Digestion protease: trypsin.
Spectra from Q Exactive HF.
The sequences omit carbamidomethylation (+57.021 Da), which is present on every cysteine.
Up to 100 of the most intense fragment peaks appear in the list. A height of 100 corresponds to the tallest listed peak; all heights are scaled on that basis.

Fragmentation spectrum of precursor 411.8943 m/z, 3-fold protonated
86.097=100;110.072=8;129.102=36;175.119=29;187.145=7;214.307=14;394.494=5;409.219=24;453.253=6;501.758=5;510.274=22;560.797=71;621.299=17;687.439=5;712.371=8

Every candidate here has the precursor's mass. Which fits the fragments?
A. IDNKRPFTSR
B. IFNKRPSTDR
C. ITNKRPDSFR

Selected: C, ITNKRPDSFR.

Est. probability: 99%
Peak annotations: immonium L/I at 86.097, y1 at 175.119, a2 at 187.145, y3 at 409.219, y7^2+ at 453.253, y8-NH3^2+ at 501.758, y8^2+ at 510.274, y9^2+ at 560.797, y5 at 621.299